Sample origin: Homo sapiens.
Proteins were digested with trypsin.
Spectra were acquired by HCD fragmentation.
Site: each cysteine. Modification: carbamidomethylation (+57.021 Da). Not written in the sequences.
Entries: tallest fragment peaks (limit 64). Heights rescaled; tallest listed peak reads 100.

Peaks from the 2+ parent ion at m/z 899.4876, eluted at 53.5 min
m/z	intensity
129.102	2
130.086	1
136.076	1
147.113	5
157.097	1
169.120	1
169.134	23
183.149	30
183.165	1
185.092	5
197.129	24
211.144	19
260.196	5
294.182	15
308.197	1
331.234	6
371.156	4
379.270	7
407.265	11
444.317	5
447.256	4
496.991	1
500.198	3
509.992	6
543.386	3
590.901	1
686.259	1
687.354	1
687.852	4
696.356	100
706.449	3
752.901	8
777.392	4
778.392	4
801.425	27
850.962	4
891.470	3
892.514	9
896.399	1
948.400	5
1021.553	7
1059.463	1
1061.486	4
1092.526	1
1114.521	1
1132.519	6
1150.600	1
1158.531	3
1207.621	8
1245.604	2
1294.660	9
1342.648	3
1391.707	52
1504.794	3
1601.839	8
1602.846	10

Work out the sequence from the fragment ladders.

Converting the precursor at m/z 899.4876 (2+) to neutral mass gives 1796.961 Da.

We read the y series from the C-terminus, starting from water plus a proton (19.018):
y1 147.113: +128.095 = K
y2 260.196: +113.083 = L/I
y3 331.234: +71.038 = A
y4 444.317: +113.083 = L/I
y5 543.386: +99.069 = V
y6 706.449: +163.063 = Y
y(n) 892.514: +186.065 = a gap that fits W, or A + D, or E + G (order open)
y(n) 1021.553: +129.039 = E
y(n) 1150.600: +129.047 = E
y(n) 1207.621: +57.021 = G
y(n) 1294.660: +87.039 = S
y(n) 1391.707: +97.047 = P
y(n) 1504.794: +113.087 = L/I
y(n) 1601.839: +97.045 = P
Remainder from the last y ion to MH+: 196.13 = a gap that fits P + V (order open)

In the b series, reading runs from the N-terminus and begins at a proton (1.007):
b2 197.129: +196.122 = a gap that fits P + V (order open)
b3 294.182: +97.053 = P
b4 407.265: +113.083 = L/I
b(n) 1092.526: +685.261 = an unread stretch

The steps fix (196.122 Da)PLPSGEE(186.065 Da)YVLALK, where a mass stands for residues that they leave open. Read L as L or I.

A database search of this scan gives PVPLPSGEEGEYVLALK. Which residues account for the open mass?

Gap 196.122 -> PV (196.121)
Gap 186.065 -> GE (186.064)
Its calculated mass is 1796.956 Da, and the precursor gives 1796.961.

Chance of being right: 0.99
Ions assigned: y1-H2O = 129.102, y1-NH3 = 130.086, immonium Y = 136.076, y1 = 147.113, internal PS-CO = 157.097, a2 = 169.134, internal PL-CO = 183.149, internal PS = 185.092, b2 = 197.129, internal PL = 211.144, y2 = 260.196, b3 = 294.182, internal PLP = 308.197, y3 = 331.234, internal PSGE = 371.156, a4 = 379.270, b4 = 407.265, y4 = 444.317, internal PSGEE = 500.198, y5 = 543.386, y13-H2O^2+ = 687.354, y13^2+ = 696.356, y6 = 706.449, y14^2+ = 752.901, y15^2+ = 801.425, y16^2+ = 850.962, y8 = 892.514, y9 = 1021.553, b11 = 1092.526, y10 = 1150.600, y11 = 1207.621, y12 = 1294.660, y13 = 1391.707, y14 = 1504.794, y15 = 1601.839, y15 isotope = 1602.846